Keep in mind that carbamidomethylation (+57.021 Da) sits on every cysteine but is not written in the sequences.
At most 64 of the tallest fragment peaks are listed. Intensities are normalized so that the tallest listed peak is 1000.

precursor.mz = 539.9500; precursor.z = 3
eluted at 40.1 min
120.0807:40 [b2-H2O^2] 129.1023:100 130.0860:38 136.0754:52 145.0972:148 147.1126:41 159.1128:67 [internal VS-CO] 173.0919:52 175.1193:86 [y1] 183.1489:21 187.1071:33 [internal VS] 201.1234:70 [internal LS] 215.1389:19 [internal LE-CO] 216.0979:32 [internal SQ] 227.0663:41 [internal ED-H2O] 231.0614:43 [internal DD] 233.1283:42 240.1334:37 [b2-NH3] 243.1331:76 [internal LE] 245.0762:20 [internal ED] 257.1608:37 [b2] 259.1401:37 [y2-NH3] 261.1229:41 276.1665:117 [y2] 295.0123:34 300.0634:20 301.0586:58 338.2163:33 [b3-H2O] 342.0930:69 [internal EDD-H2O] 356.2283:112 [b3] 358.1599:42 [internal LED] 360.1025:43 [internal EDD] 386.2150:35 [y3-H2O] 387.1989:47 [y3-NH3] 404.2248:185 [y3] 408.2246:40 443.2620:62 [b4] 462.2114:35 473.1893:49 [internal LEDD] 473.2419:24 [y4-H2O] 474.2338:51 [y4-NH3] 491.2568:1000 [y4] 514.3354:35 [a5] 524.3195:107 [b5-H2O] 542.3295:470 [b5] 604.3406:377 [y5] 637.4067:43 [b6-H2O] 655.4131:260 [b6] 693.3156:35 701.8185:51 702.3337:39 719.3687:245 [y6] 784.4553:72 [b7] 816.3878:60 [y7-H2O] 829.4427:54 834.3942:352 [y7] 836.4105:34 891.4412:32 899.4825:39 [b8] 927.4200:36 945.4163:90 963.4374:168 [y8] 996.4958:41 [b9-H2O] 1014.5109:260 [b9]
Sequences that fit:
1. KQVSVLEDDLSQTR	probable
Molecular formula: C67H116N20O26
Error: -5.4 ppm
Organism: Homo sapiens
Precursor neutral mass: 1616.828 Da

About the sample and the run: Sampled organism(s): Homo sapiens. Fragmentation was done with HCD.